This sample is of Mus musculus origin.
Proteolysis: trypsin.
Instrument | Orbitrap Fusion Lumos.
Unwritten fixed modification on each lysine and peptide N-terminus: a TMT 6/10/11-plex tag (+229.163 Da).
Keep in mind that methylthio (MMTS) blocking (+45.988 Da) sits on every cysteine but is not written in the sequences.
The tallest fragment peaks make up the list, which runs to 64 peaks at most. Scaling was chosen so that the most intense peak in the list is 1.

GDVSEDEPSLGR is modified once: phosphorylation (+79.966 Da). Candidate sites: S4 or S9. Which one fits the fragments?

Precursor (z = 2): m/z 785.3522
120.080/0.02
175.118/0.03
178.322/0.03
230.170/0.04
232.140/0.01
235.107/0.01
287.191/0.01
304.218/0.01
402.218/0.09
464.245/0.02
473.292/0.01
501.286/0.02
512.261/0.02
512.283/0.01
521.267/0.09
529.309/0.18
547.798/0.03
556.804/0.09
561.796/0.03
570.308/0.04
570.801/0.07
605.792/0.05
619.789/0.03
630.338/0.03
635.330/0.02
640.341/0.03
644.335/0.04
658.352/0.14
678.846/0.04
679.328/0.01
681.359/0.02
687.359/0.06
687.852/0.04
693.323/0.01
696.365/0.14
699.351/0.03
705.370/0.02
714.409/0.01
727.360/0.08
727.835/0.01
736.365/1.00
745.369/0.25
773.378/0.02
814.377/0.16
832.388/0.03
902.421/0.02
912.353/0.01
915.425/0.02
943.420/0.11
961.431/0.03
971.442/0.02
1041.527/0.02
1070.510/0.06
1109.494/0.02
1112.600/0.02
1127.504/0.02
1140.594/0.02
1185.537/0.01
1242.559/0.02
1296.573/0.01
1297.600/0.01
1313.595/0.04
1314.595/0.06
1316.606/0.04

The answer is S4, corresponding to GDVS[Phospho]EDEPSLGR. The modification must be on S4, not on S9, to fit y5 at 529.309, y6 at 658.352 and y7 at 773.378.

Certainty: 99%
Fragment annotation: [(175.118, "y1"), (232.140, "y2"), (529.309, "y5"), (658.352, "y6"), (773.378, "y7"), (902.421, "y8"), (287.191, "b1"), (402.218, "b2"), (501.286, "b3"), (912.353, "b6"), (512.283, "y5-NH3"), (640.341, "y6-H2O"), (971.442, "y9-H3PO4"), (1070.510, "y10-H3PO4"), (1185.537, "y11-H3PO4"), (570.308, "b4-H3PO4"), (699.351, "b5-H3PO4"), (814.377, "b6-H3PO4"), (943.420, "b7-H3PO4"), (1127.504, "b9-H3PO4"), (1297.600, "b11-H3PO4"), (473.292, "a3"), (736.365, "precursor-H3PO4^2"), (230.170, "cleaved tag")]